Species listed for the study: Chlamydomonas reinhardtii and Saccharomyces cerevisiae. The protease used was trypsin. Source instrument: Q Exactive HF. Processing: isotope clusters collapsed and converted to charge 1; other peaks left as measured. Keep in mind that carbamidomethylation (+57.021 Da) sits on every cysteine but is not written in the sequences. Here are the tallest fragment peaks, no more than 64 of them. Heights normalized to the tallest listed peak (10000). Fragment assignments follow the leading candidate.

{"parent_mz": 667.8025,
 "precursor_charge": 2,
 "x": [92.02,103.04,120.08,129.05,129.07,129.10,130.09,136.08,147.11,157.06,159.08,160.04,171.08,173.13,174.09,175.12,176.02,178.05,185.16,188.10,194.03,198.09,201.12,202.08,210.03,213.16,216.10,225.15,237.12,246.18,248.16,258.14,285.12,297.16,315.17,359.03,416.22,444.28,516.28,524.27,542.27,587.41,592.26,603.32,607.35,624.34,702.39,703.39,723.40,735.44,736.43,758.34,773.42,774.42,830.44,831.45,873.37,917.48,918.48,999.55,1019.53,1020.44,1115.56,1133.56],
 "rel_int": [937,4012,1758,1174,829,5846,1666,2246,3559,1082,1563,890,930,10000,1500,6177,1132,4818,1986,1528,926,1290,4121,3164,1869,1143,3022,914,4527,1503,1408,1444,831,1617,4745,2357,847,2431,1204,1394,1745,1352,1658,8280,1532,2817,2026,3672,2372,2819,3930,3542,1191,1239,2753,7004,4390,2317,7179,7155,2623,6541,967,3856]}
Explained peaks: 175.12 (y1), 542.27 (y4), 758.34 (y6), 873.37 (y7), 1020.44 (y8), 202.08 (b2), 315.17 (b3), 297.16 (b3-H2O), 174.09 (a2), 120.08 (imm(F))
What it could be:
1) NSLFDSETHER (99%)
Formula: C55H83N17O22
Calculated mass: 1333.5899 Da
Precursor mass error: +0.4 ppm
Intensity explained: 20%
Bonds covered: 6 of 10
Protein: Protein HGH1 (HGH1, P48362)
Organism: Saccharomyces cerevisiae
Neutral mass: 1333.590 Da